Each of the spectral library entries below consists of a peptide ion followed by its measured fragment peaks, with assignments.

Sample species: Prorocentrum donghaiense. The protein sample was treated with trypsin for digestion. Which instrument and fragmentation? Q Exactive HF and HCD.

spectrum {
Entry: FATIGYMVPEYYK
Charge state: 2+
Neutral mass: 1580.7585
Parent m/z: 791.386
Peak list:
101.071 <118>,
104.053 <67> = immonium M,
110.071 <58>,
120.081 <857> = immonium F,
127.086 <61>,
129.102 <731> = y1-H2O,
130.065 <59>,
130.086 <125> = y1-NH3,
131.117 <54>,
136.075 <333> = immonium Y,
143.117 <86>,
147.112 <210> = y1,
155.081 <62>,
157.133 <50>,
159.091 <215>,
159.113 <109>,
169.133 <152>,
171.112 <88>,
173.092 <107>,
173.128 <229>,
175.119 <247>,
183.149 <54>,
185.091 <63>,
185.128 <61>,
185.164 <56>,
186.087 <57>,
187.107 <65>,
187.144 <394>,
191.117 <260> = a2,
197.128 <96>,
197.164 <250>,
199.108 <47>,
199.180 <48>,
201.123 <95>,
211.143 <49>,
213.159 <59>,
215.138 <147>,
216.097 <47>,
219.112 <495> = b2,
221.092 <53>,
226.118 <74>,
227.102 <192>,
228.134 <59>,
231.148 <69>,
233.163 <99>,
242.149 <115>,
242.185 <64>,
244.164 <81>,
249.159 <58>,
254.148 <70> = internal TIG-H2O,
261.159 <132>,
268.164 <74>,
272.159 <81> = internal TIG,
274.117 <59>,
274.153 <50>,
275.137 <54>,
276.133 <110>,
295.109 <46>,
302.115 <45>,
302.150 <489> = b3-H2O,
310.174 <111> = y2,
320.159 <361> = b3,
327.275 <62>,
337.258 <69>,
341.145 <47>,
348.154 <69>,
352.131 <119> = internal GYM,
355.270 <80>,
359.171 <53>,
374.241 <54>,
387.237 <90>,
390.159 <208>,
390.216 <135>,
451.199 <52> = internal GYMV,
461.241 <87>,
473.235 <171> = y3,
502.334 <47>,
525.235 <62>,
553.225 <94> = internal PEYY,
560.305 <66>,
580.346 <123>,
585.360 <57>,
602.277 <46> = y4,
665.396 <75>,
666.398 <86>,
699.333 <999> = y5,
705.351 <153>,
797.465 <189>,
798.400 <155> = y6,
820.375 <115>,
898.514 <61>,
929.437 <122> = y7,
967.445 <275>,
969.535 <46>,
1080.523 <158>,
1092.500 <65> = y8,
1149.529 <306> = y9,
1227.601 <257>,
1262.609 <52> = y10,
1340.679 <188>
}
ID confidence: almost certain